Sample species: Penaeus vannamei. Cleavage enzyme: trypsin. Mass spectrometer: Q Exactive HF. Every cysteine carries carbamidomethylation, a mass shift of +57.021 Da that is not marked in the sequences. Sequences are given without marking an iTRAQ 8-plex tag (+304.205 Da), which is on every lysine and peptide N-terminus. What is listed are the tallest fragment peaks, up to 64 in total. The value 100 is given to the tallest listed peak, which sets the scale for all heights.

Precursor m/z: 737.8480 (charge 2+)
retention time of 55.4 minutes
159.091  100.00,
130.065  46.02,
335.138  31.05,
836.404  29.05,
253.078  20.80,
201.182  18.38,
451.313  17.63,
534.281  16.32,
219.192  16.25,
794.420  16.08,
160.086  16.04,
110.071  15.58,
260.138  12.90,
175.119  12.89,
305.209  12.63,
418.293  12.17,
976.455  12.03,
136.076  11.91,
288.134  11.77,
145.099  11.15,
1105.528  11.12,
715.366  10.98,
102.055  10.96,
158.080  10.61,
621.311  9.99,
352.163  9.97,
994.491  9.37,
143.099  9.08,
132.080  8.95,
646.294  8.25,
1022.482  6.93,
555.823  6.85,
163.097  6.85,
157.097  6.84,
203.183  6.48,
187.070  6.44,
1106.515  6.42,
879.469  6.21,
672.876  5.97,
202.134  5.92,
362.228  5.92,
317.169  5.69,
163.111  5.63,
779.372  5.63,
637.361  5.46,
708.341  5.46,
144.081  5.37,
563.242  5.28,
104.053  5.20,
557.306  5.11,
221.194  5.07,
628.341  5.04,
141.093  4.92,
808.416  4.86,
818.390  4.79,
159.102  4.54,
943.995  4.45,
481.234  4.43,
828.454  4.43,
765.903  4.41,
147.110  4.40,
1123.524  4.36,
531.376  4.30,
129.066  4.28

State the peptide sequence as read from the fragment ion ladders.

The 2+ precursor at m/z 737.8480 corresponds to a neutral mass of 1473.681 Da.

b ladder, starting at 1.007 for a proton, read from the N-terminus:
b1 362.228: +361.221 = G with the terminal +304.21
b3 534.281: +172.053 = a mass that would fit D + G
b4 621.311: +87.030 = S
b5 708.341: +87.030 = S
b6 836.404: +128.063 = Q
b7 1022.482: +186.078 = W
b8 1123.524: +101.042 = T
The gap from the last b ion to the whole peptide (MH+, less water) is 333.15, which corresponds to a mass that would fit F + W

What the steps support is G[172.053]SSQWT[333.15]; they leave the rest open.

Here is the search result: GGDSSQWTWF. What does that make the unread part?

172.053 Da is GD, whose residues add up to 172.048.
333.15 Da is WF, whose residues add up to 333.148.
The whole peptide comes to 1473.683 Da, against 1473.681 measured.

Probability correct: 99%
Fragment assignments:
y(2) +WF: 352.163
b(1) +G: 362.228
b(3) +GD: 534.281
b(4) +S: 621.311
b(5) +S: 708.341
b(6) +Q: 836.404
b(7) +W: 1022.482
b(8) +T: 1123.524
b(6)-18: 818.390
b(8)-18: 1105.528
b(8)-17: 1106.515
imm(W): 159.091
intact tag: 305.209